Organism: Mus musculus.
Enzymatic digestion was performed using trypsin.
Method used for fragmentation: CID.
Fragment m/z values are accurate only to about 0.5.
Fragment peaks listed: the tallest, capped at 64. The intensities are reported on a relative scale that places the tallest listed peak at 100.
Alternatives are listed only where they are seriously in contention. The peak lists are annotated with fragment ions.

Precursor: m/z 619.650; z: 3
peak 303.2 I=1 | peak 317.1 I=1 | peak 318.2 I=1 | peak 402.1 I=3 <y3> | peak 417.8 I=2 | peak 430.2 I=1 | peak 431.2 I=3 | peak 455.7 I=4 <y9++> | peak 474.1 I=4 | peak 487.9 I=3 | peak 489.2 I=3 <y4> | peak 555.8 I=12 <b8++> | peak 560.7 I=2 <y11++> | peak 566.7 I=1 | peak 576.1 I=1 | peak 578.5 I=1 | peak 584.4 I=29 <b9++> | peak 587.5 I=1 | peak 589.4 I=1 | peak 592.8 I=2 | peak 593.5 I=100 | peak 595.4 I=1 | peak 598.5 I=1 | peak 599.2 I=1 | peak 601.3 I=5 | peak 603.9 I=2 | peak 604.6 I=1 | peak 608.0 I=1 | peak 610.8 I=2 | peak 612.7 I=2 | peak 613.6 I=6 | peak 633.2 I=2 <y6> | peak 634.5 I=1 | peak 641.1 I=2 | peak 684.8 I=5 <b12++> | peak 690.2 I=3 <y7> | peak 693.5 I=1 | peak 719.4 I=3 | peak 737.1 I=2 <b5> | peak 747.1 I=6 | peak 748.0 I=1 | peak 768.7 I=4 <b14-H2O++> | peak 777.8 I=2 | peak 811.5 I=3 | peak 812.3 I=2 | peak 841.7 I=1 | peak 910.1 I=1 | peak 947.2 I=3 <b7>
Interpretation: (tmt)-GTSDFPLYGGGSSVQR
Match confidence: 0.90
Lower-ranked matches: -
Theoretical neutral mass: 1855.9267 Da
Explained intensity: 29%
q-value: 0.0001
Protein match: Alsin (Als2, Q920R0)
Organism: Mus musculus
Measured neutral mass: 1855.928 Da
Residues whose order the peaks leave open: G1-F5, P6-L7, G11-S12, V14-R16